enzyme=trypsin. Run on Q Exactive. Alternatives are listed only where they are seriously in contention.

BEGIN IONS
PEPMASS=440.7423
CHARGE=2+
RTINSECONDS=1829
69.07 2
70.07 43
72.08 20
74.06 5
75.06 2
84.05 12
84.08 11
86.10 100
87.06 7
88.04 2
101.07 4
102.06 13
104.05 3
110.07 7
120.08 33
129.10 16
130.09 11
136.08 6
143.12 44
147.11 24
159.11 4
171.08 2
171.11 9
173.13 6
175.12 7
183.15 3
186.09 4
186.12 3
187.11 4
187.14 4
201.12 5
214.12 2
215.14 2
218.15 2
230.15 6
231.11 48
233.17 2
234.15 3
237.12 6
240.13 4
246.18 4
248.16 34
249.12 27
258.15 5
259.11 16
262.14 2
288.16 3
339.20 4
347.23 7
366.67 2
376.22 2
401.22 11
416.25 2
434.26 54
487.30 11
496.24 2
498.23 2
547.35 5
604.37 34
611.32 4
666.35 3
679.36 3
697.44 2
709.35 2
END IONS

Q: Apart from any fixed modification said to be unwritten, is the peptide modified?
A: No modifications to list.

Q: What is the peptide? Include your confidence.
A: EFGISVTK [confident]

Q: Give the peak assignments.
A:
86.10 imm L/I
434.26 y4
143.12 internal GI-CO
604.37 y6
248.16 y2
120.08 imm F
249.12 a2
147.11 y1
72.08 imm V
259.11 b2-H2O
129.10 y1-H2O
102.06 a1
84.05 imm E-H2O
84.08 imm K-NH3
130.09 y1-NH3
171.11 internal GI
347.23 y3
230.15 y2-H2O
173.13 internal IS-CO
74.06 imm T
258.15 internal GIS
547.35 y5
201.12 internal IS
187.11 internal SV
159.11 internal SV-CO
240.13 internal GIS-H2O
288.16 internal SVT
416.25 y4-H2O
376.22 y7²⁺

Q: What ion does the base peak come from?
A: The annotation at m/z 86.10 is imm L/I, which stands for the immonium ion of leucine or isoleucine.

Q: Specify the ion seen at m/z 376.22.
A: It is y7²⁺ at m/z 376.22: the last 7 residues (FGISVTK), charge 2+.